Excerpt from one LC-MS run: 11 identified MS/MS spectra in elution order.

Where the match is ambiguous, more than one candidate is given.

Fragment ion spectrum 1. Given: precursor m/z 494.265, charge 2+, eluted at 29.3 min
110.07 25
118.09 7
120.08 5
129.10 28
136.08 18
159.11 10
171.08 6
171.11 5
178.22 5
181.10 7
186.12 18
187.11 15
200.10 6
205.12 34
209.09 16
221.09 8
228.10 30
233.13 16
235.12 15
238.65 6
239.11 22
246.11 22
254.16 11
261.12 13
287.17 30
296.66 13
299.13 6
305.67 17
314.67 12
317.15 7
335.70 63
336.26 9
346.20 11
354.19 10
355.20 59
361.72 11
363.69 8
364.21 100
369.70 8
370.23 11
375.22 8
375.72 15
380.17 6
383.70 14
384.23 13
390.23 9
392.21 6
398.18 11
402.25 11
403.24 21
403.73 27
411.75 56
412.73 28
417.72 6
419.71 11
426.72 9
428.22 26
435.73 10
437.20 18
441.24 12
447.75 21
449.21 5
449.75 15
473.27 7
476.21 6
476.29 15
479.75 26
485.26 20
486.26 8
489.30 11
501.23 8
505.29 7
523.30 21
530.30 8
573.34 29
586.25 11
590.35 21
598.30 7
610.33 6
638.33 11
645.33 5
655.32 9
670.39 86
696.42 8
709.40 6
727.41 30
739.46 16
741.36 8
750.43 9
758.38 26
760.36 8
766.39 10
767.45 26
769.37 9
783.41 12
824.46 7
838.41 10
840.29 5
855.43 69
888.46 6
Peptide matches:
- YPHTVGKSV (99%)
Backbone bonds with an ion: 8 of 8 | Neutral mass: 986.515 Da | Residues the ladder does not order: none
Interpreted peaks: 118.09: y1+ | 205.12: y2+ | 390.23: y4+ | 489.30: y5+ | 590.35: y6+ | 727.41: y7+ | 364.21: y7++ | 824.46: y8+ | 412.73: y8++ | 261.12: b2+ | 398.18: b3+ | 598.30: b5+ | 655.32: b6+ | 783.41: b7+ | 392.21: b7++ | 435.73: b8++ | 187.11: y2-H2O+ | 709.40: y7-H2O+ | 355.20: y7-H2O++ | 403.73: y8-H2O++ | 380.17: b3-H2O+ | 766.39: b7-NH3+ | 383.70: b7-NH3++ | 426.72: b8-H2O++ | 233.13: a2+ | 485.26: p-H2O++ | 110.07: immonium H | 136.08: immonium Y

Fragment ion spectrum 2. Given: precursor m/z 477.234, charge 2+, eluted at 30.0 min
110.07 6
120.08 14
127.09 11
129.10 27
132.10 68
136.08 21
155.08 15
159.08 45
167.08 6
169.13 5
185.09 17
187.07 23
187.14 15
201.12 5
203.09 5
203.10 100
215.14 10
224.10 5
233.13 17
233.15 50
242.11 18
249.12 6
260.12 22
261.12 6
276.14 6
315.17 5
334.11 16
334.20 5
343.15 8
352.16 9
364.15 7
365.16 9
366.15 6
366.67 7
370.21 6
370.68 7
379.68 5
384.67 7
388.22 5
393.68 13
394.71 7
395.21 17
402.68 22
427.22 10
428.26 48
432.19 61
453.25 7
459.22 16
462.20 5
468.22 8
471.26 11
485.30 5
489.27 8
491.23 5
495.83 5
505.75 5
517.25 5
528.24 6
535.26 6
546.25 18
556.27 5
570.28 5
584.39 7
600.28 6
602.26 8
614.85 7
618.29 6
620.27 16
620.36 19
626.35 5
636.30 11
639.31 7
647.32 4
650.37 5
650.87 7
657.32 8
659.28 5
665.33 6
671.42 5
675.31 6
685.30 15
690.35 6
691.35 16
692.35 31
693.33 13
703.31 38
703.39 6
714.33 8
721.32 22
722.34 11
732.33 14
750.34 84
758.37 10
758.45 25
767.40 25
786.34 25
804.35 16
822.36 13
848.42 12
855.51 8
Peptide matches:
- DAM(ox)KGTTTI (99%)
Backbone bonds with an ion: 6 of 8 | Neutral mass: 952.453 Da | Residues the ladder does not order: D1-A2, G5-T6
Interpreted peaks: 132.10: y1+ | 233.15: y2+ | 334.20: y3+ | 620.36: y6+ | 767.40: y7+ | 187.07: b2+ | 334.11: b3+ | 462.20: b4+ | 620.27: b6+ | 721.32: b7+ | 822.36: b8+ | 215.14: y2-H2O+ | 556.27: b6-CH4SO+ | 602.26: b6-H2O+ | 657.32: b7-CH4SO+ | 703.31: b7-H2O+ | 352.16: b7-H2O++ | 758.37: b8-CH4SO+ | 804.35: b8-H2O+ | 402.68: b8-H2O++ | 159.08: a2+ | 693.33: a7+ | 242.11: GTT-H2O internal | 260.12: GTT internal | 388.22: KGTT internal

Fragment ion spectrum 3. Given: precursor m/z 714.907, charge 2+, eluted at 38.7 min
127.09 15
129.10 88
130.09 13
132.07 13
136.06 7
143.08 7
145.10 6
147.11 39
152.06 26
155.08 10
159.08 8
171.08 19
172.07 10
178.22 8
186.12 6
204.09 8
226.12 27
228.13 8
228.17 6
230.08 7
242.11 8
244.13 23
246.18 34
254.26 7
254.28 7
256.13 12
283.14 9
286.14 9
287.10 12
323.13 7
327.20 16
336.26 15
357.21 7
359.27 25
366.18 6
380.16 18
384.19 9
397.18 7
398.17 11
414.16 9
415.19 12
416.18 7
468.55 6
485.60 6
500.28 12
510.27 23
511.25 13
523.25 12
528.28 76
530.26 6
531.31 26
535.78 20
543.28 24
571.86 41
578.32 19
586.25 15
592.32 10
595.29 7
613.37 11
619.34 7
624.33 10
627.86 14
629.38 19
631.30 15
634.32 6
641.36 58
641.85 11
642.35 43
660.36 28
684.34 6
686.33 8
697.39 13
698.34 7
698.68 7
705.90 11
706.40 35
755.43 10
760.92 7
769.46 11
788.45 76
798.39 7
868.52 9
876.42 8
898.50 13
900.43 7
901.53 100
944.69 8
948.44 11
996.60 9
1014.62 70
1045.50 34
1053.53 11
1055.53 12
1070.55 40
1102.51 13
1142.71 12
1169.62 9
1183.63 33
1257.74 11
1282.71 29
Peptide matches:
- GNDKLIKEGDIVK (99%)
Backbone bonds with an ion: 10 of 12 | Neutral mass: 1427.799 Da | Residues the ladder does not order: G1-N2, G9-D10
Interpreted peaks: 147.11: y1+ | 246.18: y2+ | 359.27: y3+ | 531.31: y5+ | 660.36: y6+ | 788.45: y7+ | 901.53: y8+ | 1014.62: y9+ | 1142.71: y10+ | 571.86: y10++ | 1257.74: y11+ | 629.38: y11++ | 172.07: b2+ | 287.10: b3+ | 415.19: b4+ | 528.28: b5+ | 641.36: b6+ | 769.46: b7+ | 898.50: b8+ | 1070.55: b10+ | 535.78: b10++ | 1183.63: b11+ | 592.32: b11++ | 1282.71: b12+ | 641.85: b12++ | 129.10: y1-H2O+ | 130.09: y1-NH3+ | 228.17: y2-H2O+ | 996.60: y9-H2O+ | 397.18: b4-H2O+ | 398.17: b4-NH3+ | 510.27: b5-H2O+ | 511.25: b5-NH3+ | 624.33: b6-NH3+ | 1053.53: b10-NH3+ | 500.28: a5+ | 613.37: a6+ | 705.90: p-H2O++ | 706.40: p-NH3++ | 230.08: ND internal | 244.13: DK internal | 286.14: GDI internal | 357.21: DKL internal

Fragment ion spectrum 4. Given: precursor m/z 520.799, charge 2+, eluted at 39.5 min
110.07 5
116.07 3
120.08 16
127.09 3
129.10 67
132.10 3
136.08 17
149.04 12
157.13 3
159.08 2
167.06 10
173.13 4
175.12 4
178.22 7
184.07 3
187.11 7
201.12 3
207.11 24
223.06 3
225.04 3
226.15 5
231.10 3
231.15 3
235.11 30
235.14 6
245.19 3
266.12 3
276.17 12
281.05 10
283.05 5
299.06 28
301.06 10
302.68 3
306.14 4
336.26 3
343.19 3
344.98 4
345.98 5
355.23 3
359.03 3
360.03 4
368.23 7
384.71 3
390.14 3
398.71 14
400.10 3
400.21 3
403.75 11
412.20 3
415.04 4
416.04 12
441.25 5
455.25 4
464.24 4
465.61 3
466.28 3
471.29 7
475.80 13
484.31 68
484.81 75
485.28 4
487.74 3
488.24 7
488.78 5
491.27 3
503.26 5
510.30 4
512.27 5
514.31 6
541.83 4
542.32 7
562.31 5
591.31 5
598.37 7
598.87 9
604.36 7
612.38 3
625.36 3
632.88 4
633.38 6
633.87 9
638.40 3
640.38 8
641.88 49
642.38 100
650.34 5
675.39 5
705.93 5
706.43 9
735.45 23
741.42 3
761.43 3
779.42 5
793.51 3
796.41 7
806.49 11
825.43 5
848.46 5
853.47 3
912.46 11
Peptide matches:
- AYAPKHQLL (99%)
Backbone bonds with an ion: 7 of 8 | Neutral mass: 1039.583 Da | Residues the ladder does not order: H6-Q7
Interpreted peaks: 132.10: y1+ | 245.19: y2+ | 510.30: y4+ | 638.40: y5+ | 735.45: y6+ | 368.23: y6++ | 806.49: y7+ | 403.75: y7++ | 485.28: y8++ | 235.11: b2+ | 306.14: b3+ | 796.41: b7+ | 398.71: b7++ | 455.25: b8++ | 355.23: y3-H2O+ | 650.34: b6-H2O+ | 207.11: a2+ | 110.07: immonium H | 136.08: immonium Y

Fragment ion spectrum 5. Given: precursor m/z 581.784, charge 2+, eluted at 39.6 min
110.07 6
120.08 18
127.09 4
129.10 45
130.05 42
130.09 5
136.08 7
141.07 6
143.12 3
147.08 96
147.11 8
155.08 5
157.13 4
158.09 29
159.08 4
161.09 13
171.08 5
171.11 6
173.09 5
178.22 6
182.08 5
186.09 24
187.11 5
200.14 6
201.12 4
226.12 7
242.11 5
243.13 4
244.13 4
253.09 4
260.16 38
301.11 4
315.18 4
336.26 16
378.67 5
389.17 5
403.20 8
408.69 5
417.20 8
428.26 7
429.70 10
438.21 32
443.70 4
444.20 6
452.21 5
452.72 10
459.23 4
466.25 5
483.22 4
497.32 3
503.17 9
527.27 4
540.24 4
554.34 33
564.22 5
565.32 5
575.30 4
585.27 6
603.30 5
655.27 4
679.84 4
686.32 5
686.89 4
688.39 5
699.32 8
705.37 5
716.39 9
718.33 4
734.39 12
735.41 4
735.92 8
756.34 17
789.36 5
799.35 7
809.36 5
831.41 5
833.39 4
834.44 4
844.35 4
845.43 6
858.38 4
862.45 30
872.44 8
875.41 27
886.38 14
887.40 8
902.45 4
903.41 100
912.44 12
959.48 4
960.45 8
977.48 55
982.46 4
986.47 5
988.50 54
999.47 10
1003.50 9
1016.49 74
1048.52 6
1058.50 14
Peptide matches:
- NADQRNGFIQ (99%)
Backbone bonds with an ion: 9 of 9 | Neutral mass: 1161.553 Da | Residues the ladder does not order: none
Interpreted peaks: 147.08: y1+ | 260.16: y2+ | 734.39: y6+ | 862.45: y7+ | 977.48: y8+ | 1048.52: y9+ | 186.09: b2+ | 301.11: b3+ | 585.27: b5+ | 699.32: b6+ | 756.34: b7+ | 378.67: b7++ | 903.41: b8+ | 452.21: b8++ | 1016.49: b9+ | 130.05: y1-NH3+ | 243.13: y2-NH3+ | 845.43: y7-NH3+ | 959.48: y8-H2O+ | 960.45: y8-NH3+ | 886.38: b8-NH3+ | 443.70: b8-NH3++ | 999.47: b9-NH3+ | 158.09: a2+ | 875.41: a8+ | 988.50: a9+ | 120.08: immonium F

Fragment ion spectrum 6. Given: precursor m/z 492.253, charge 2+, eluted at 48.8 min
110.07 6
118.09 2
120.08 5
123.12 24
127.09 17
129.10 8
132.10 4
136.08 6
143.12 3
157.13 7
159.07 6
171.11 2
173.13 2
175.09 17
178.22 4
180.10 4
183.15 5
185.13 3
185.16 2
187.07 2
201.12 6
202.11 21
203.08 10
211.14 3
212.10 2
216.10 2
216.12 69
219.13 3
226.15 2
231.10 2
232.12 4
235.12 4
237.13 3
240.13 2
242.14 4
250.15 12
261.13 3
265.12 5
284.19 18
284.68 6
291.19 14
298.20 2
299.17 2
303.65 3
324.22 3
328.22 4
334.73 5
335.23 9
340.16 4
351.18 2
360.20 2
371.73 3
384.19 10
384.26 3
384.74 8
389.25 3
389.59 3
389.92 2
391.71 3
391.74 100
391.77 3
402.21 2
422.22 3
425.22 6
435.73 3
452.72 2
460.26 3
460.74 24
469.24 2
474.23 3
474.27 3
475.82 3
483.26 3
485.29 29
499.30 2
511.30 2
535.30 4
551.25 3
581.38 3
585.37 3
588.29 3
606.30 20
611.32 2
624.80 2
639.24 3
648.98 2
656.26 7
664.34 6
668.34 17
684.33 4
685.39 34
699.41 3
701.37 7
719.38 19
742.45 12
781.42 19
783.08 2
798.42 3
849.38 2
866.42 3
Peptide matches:
- AMLGQVHEV (90%)
Backbone bonds with an ion: 6 of 8 | Neutral mass: 982.491 Da | Residues the ladder does not order: A1-M2, H7-E8
Interpreted peaks: 118.09: y1+ | 384.19: y3+ | 483.26: y4+ | 611.32: y5+ | 668.34: y6+ | 781.42: y7+ | 203.08: b2+ | 866.42: b8+ | 849.38: b8-NH3+ | 175.09: a2+ | 110.07: immonium H

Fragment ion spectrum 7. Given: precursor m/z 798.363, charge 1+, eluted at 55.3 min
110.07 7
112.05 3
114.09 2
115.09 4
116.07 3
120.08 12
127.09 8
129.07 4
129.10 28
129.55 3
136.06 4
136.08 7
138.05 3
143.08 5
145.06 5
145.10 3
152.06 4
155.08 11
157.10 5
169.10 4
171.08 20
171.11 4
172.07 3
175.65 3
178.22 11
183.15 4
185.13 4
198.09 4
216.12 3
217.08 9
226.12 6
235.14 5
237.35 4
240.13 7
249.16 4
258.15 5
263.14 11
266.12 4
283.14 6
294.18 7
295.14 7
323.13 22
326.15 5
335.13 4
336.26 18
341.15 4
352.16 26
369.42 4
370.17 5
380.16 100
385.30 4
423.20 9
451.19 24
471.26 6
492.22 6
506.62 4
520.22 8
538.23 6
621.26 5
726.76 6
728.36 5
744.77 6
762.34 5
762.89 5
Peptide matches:
- (pyro)-QGPGGASEL (98%)
Backbone bonds with an ion: 5 of 8 | Neutral mass: 797.356 Da | Residues the ladder does not order: Q1-P3, E8-L9
Interpreted peaks: 266.12: b3+ | 323.13: b4+ | 380.16: b5+ | 451.19: b6+ | 538.23: b7+ | 520.22: b7-H2O+ | 295.14: a4+ | 352.16: a5+ | 423.20: a6+ | 283.14: PGGA internal | 370.17: PGGAS internal

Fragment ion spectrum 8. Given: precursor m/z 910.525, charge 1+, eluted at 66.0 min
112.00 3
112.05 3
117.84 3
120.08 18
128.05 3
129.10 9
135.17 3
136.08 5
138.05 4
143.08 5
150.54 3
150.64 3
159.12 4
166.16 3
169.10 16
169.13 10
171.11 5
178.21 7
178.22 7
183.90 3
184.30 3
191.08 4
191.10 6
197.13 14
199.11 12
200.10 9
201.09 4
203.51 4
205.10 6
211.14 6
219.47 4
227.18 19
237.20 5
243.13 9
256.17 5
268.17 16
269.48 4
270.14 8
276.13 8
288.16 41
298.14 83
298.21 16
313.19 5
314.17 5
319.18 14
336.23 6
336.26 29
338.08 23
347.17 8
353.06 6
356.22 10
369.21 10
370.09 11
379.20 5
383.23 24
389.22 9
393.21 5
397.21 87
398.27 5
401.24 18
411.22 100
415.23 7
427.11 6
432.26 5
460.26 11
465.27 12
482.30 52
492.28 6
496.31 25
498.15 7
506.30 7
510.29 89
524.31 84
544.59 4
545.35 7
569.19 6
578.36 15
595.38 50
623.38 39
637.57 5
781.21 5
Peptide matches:
- VPAEILPTA (99%)
Backbone bonds with an ion: 6 of 8 | Neutral mass: 909.518 Da | Residues the ladder does not order: V1-P2, T8-A9
Interpreted peaks: 191.10: y2+ | 288.16: y3+ | 401.24: y4+ | 197.13: b2+ | 268.17: b3+ | 397.21: b4+ | 510.29: b5+ | 623.38: b6+ | 270.14: y3-H2O+ | 383.23: y4-H2O+ | 496.31: y5-H2O+ | 379.20: b4-H2O+ | 492.28: b5-H2O+ | 169.13: a2+ | 369.21: a4+ | 482.30: a5+ | 595.38: a6+ | 298.14: PAE internal | 314.17: AEI internal | 356.22: EIL internal | 411.22: PAEI internal | 524.31: PAEIL internal

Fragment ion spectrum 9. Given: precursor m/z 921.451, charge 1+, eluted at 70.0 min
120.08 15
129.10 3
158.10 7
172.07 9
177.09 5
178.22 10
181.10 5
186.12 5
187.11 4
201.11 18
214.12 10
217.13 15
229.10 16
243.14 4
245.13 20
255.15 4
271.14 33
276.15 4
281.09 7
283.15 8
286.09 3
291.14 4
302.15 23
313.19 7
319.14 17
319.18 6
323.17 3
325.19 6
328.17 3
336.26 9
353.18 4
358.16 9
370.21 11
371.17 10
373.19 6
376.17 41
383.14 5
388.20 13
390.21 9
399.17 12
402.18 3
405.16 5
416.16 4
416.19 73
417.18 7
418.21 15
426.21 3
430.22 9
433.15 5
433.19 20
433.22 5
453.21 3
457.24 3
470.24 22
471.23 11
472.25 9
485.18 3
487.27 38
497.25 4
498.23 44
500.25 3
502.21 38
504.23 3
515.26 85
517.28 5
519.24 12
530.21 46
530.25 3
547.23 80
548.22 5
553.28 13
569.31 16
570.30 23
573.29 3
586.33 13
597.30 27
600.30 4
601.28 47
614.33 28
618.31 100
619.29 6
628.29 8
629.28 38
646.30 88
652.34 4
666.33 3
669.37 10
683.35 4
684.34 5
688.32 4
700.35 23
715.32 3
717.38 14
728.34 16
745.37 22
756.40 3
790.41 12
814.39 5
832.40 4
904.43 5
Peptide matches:
- MPFGNVVSA (99%)
Backbone bonds with an ion: 8 of 8 | Neutral mass: 920.444 Da | Residues the ladder does not order: none
Interpreted peaks: 177.09: y2+ | 276.15: y3+ | 790.41: y8+ | 229.10: b2+ | 376.17: b3+ | 433.19: b4+ | 547.23: b5+ | 646.30: b6+ | 745.37: b7+ | 832.40: b8+ | 530.21: b5-NH3+ | 628.29: b6-H2O+ | 629.28: b6-NH3+ | 728.34: b7-NH3+ | 814.39: b8-H2O+ | 201.11: a2+ | 519.24: a5+ | 618.31: a6+ | 717.38: a7+ | 904.43: p-NH3+ | 271.14: GNV internal | 302.15: PFG internal | 313.19: NVV internal | 319.14: FGN internal | 370.21: GNVV internal | 416.19: PFGN internal | 418.21: FGNV internal | 515.26: PFGNV internal | 614.33: PFGNVV internal | 120.08: immonium F

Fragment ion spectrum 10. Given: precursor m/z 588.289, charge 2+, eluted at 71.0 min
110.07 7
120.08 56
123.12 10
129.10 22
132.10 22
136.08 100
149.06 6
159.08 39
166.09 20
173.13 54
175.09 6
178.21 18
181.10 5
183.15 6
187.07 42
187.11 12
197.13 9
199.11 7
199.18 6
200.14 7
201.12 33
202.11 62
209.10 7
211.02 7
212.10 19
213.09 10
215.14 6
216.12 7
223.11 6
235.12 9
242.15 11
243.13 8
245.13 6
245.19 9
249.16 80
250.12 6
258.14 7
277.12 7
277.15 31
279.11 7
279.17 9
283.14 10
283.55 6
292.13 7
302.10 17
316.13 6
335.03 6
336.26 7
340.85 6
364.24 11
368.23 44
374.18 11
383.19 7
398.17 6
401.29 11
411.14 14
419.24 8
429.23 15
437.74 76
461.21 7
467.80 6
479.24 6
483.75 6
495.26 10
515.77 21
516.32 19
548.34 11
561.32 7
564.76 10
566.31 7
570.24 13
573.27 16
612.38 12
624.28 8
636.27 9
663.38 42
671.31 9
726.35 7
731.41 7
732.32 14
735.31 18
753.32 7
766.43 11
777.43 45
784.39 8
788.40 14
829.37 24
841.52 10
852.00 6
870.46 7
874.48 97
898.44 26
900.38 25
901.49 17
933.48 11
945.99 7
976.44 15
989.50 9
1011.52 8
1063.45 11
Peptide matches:
- DADPNFDRLI (99%)
Backbone bonds with an ion: 8 of 9 | Neutral mass: 1174.563 Da | Residues the ladder does not order: D1-A2
Interpreted peaks: 132.10: y1+ | 245.19: y2+ | 401.29: y3+ | 516.32: y4+ | 663.38: y5+ | 777.43: y6+ | 874.48: y7+ | 437.74: y7++ | 989.50: y8+ | 495.26: y8++ | 187.07: b2+ | 302.10: b3+ | 429.23: y7-NH3++ | 159.08: a2+ | 398.17: ADPN internal | 120.08: immonium F

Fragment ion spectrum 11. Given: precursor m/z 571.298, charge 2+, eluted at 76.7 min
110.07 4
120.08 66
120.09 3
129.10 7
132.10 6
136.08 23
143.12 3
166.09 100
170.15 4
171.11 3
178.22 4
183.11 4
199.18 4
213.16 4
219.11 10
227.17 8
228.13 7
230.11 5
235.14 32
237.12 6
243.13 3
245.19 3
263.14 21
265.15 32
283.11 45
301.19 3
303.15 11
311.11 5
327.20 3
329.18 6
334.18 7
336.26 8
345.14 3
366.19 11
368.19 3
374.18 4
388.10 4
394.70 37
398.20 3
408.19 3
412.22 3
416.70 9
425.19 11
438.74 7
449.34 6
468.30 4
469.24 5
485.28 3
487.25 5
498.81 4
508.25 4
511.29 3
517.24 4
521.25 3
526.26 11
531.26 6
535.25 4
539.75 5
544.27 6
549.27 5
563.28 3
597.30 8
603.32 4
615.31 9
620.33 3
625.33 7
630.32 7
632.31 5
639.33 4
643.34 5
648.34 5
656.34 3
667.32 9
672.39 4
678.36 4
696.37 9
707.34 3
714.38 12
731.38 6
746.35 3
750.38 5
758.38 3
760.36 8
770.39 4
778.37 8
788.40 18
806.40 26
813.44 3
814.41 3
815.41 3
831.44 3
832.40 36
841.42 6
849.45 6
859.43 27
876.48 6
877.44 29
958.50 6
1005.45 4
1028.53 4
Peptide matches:
- VYAGGSLTGAVF (99%)
Backbone bonds with an ion: 7 of 11 | Neutral mass: 1140.581 Da | Residues the ladder does not order: V1-Y2, G4-S6, T8-G9
Interpreted peaks: 166.09: y1+ | 265.15: y2+ | 263.14: b2+ | 334.18: b3+ | 535.25: b6+ | 648.34: b7+ | 806.40: b9+ | 877.44: b10+ | 517.24: b6-H2O+ | 630.32: b7-H2O+ | 731.38: b8-H2O+ | 788.40: b9-H2O+ | 859.43: b10-H2O+ | 958.50: b11-H2O+ | 235.14: a2+ | 849.45: a10+ | 143.12: AV-CO internal | 171.11: AV internal | 228.13: GAV internal | 230.11: TGA internal | 329.18: TGAV internal | 120.08: immonium F | 136.08: immonium Y

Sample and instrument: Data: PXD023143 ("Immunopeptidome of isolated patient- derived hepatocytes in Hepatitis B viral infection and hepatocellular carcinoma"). Organism(s): Homo sapiens. The sample: extract: HLA-I bound peptides (immunoprecipitation). No protease digestion was performed before the peptides were measured. Mass spectrometer: Orbitrap Fusion Lumos. Fragmentation method: HCD.